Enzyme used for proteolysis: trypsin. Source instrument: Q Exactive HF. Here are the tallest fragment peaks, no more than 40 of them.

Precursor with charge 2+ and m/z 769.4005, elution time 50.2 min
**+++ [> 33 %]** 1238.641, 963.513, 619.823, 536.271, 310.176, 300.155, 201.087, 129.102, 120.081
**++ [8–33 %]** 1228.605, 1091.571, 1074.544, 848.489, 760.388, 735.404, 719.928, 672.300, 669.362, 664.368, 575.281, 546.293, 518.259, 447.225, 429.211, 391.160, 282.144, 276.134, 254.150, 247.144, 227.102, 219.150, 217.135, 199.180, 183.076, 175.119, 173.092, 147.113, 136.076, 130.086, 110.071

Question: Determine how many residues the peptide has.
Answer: Residues: 13.

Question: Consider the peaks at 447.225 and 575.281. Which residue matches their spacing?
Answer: A gap of 128.056 fits glutamine (Q), residue mass 128.059.

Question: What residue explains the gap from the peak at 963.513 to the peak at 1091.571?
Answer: Between the peaks lies a gap of 128.058, matching glutamine (Q), for which the residue mass is 128.059.

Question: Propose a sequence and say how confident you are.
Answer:
* EAVFQDLAKPEYK (99%)

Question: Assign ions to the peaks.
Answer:
m/z 536.27: y4
m/z 201.09: b2
m/z 129.10: y1-H2O
m/z 120.08: imm(F)
m/z 300.16: b3
m/z 963.51: y8
m/z 310.18: y2
m/z 619.82: y10^2+
m/z 1238.64: y10
m/z 735.40: y6
m/z 848.49: y7
m/z 391.16: int(FQD)
m/z 1091.57: y9
m/z 136.08: imm(Y)
m/z 664.37: y5
m/z 147.11: y1
m/z 760.39: p-H2O^2+
m/z 173.09: a2
m/z 1074.54: y9-NH3
m/z 276.13: int(FQ)
m/z 669.36: y11^2+
m/z 282.14: b3-H2O
m/z 183.08: b2-H2O
m/z 130.09: y1-NH3
m/z 672.30: b6-H2O
m/z 575.28: b5
m/z 219.15: int(VF-CO)
m/z 546.29: y9^2+
m/z 247.14: int(VF)
m/z 429.21: b4-H2O
m/z 447.23: b4
m/z 227.10: int(PE)
m/z 518.26: y4-H2O

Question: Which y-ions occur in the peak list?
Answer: y1, y2, y4, y5, y6, y7, y8, y9, y10 and y11.